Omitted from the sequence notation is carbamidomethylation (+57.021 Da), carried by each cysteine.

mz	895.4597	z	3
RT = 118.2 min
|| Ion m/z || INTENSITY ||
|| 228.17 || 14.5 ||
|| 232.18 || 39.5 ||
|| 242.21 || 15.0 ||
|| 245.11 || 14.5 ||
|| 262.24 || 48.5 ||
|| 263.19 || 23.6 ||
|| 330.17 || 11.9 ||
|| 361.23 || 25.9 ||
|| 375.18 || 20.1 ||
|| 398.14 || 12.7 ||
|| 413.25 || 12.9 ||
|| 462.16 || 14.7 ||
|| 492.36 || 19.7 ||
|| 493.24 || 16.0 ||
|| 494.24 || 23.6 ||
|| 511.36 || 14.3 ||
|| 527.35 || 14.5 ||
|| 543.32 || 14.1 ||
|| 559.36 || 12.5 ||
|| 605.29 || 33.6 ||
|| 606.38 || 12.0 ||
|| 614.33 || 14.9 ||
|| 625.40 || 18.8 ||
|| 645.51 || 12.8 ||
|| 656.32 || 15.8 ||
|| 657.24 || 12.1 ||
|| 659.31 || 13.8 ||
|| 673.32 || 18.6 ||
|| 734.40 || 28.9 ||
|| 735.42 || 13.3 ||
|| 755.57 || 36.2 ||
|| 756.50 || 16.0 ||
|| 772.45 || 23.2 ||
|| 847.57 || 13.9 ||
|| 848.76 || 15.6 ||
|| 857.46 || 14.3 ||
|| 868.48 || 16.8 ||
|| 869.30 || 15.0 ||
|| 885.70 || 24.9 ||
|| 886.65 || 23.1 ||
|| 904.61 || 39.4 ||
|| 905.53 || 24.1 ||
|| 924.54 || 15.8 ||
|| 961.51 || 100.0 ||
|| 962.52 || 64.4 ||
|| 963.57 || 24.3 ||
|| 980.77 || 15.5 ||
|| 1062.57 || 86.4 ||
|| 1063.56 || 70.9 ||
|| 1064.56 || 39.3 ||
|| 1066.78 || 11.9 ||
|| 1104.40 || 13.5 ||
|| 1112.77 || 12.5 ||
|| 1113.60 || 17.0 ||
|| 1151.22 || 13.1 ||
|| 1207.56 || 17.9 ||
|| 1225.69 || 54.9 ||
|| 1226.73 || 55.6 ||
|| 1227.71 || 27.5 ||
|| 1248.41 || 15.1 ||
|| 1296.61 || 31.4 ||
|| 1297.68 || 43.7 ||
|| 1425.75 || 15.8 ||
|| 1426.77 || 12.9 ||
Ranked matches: {"FNIQGLVIIGGFEAYTGGLELMEGR": "secure"}
Modified residues: none
Explained intensity: 58%
Cleavages seen: 18 of 24
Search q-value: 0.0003
Protein match: ATP-dependent 6-phosphofructokinase, muscle type (PFKM, P08237)
Protein positions: 488-512
Organism: Homo sapiens
Observed mass: 2683.357 Da
Order not shown by the fragments: F1-N2, Q4-L6, I9-G11, G24-R25
Ion assignments:
y2	232.18
b2-NH3	245.11
b2	262.24
y3	361.23
b3	375.18
y4	492.36
b5-NH3	543.32
y5	605.29
y5 isotope	606.38
b6-NH3	656.32
b6	673.32
y6	734.40
y6 isotope	735.42
b7	772.45
y7	847.57
b8-NH3	868.48
b8	885.70
y8	904.61
y8 isotope	905.53
y9	961.51
y9 isotope	962.52
y10	1062.57
y10 isotope	1063.56
b11	1112.77
y11-H2O	1207.56
y11	1225.69
y12	1296.61
y13	1425.75
y13 isotope	1426.77

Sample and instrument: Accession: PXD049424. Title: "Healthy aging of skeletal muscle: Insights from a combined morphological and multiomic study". The sample derives from Homo sapiens. Conditions of this sample: material: skeletal muscle biopsy; clinical group: healthy (no neuromuscular disorder); extract: whole tissue protein lysate, tryptic digest. The peptides result from digestion with trypsin. Spectra were recorded on Orbitrap Fusion Lumos using HCD fragmentation. Fragments were measured at unit resolution, so match them within 0.5 m/z.